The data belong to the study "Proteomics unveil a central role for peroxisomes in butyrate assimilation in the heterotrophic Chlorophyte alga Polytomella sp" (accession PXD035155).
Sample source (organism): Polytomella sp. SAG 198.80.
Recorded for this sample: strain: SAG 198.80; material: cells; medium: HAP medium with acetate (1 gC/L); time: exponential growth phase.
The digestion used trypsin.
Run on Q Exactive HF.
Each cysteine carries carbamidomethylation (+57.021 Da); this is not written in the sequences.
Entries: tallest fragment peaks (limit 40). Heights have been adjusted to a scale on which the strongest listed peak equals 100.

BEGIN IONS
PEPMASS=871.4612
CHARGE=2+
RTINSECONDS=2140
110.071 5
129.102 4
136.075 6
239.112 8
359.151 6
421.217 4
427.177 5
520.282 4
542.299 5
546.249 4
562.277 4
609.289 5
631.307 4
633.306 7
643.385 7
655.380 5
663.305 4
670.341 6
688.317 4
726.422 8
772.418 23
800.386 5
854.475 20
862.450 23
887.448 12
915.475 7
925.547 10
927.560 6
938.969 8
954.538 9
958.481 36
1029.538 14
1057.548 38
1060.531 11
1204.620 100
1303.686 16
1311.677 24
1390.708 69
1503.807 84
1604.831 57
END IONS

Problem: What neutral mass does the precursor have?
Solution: 1740.908 Da, the result of (m/z minus 1.00728) times 2.

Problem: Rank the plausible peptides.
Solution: HTISVFVADEAGLLNR
Chance of being right: 0.99

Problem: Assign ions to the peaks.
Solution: 110.071 [H immonium], 239.112 [b2], 421.217 [b4-H2O], 520.282 [b5-H2O], 643.385 [y6], 772.418 [y7], 862.450 [prec-H2O 2+], 887.448 [y8], 958.481 [y9], 1057.548 [y10], 1204.620 [y11], 1303.686 [y12], 1390.708 [y13], 1503.807 [y14], 1604.831 [y15]

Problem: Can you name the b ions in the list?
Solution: b2.

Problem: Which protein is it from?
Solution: Uncharacterized protein (PPAR00522_LOCUS12960, A0A7S0V8A8, Polytomella parva), residues 84 to 99.

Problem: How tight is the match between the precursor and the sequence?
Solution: The m/z should be 871.4652 in theory, so the error is -4.6 ppm.